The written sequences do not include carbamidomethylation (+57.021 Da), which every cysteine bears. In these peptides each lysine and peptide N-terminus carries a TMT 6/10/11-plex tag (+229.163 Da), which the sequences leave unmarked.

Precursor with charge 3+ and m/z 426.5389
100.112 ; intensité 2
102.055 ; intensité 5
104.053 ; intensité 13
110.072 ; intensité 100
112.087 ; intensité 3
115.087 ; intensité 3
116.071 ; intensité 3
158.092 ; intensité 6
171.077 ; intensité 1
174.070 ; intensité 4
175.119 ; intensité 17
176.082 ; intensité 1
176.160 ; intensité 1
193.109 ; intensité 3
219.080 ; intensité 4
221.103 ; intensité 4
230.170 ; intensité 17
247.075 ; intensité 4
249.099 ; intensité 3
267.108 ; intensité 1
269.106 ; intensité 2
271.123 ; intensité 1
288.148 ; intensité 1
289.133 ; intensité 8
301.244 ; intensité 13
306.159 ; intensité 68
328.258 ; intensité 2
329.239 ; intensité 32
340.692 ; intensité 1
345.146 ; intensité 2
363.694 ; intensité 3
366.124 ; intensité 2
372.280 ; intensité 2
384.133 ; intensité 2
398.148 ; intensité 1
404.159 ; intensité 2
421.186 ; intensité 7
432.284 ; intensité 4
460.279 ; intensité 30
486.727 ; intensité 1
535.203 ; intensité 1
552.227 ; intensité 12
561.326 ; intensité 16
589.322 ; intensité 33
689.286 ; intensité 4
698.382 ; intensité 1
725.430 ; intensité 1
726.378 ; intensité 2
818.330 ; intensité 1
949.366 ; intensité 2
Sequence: VMEHMDMR [99%]
Mass error: +1.5 ppm | Explained intensity: 93% | Backbone bonds with an ion: 7 of 7 | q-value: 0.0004 | Protein: Ketosamine-3-kinase (FN3KRP, Q9HA64) | Position in protein: 87-94 | Termini: one end was not made by the enzyme | Order not shown by the fragments: none
Marked peaks:
100.112 ; intensité 2 ?
102.055 ; intensité 5 Imm-E
104.053 ; intensité 13 Imm-M
110.072 ; intensité 100 Imm-H
112.087 ; intensité 3 Imm-R-NH3
115.087 ; intensité 3 ?
116.071 ; intensité 3 ?
158.092 ; intensité 6 y1-NH3
171.077 ; intensité 1 ?
174.070 ; intensité 4 ?
175.119 ; intensité 17 y1
176.082 ; intensité 1 ?
176.160 ; intensité 1 ?
193.109 ; intensité 3 ?
219.080 ; intensité 4 internal-MD-CO
221.103 ; intensité 4 ?
230.170 ; intensité 17 cleaved tag
247.075 ; intensité 4 internal-MD
249.099 ; intensité 3 internal-EH-H2O
267.108 ; intensité 1 internal-EH
269.106 ; intensité 2 internal-HM
271.123 ; intensité 1 ?
288.148 ; intensité 1 y2-H2O
289.133 ; intensité 8 y2-NH3
301.244 ; intensité 13 a1
306.159 ; intensité 68 y2
328.258 ; intensité 2 ?
329.239 ; intensité 32 b1
340.692 ; intensité 1 ?
345.146 ; intensité 2 y5^2+
363.694 ; intensité 3 b4^2+
366.124 ; intensité 2 ?
372.280 ; intensité 2 ?
384.133 ; intensité 2 internal-HMD
398.148 ; intensité 1 internal-MEH
404.159 ; intensité 2 y3-NH3
421.186 ; intensité 7 y3
432.284 ; intensité 4 a2
460.279 ; intensité 30 b2
486.727 ; intensité 1 b6^2+
535.203 ; intensité 1 y4-NH3
552.227 ; intensité 12 y4
561.326 ; intensité 16 a3
589.322 ; intensité 33 b3
689.286 ; intensité 4 y5
698.382 ; intensité 1 a4
725.430 ; intensité 1 ?
726.378 ; intensité 2 b4
818.330 ; intensité 1 y6
949.366 ; intensité 2 y7

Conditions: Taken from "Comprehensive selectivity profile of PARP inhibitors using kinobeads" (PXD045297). This sample is of Homo sapiens origin. The protein sample was treated with trypsin for digestion.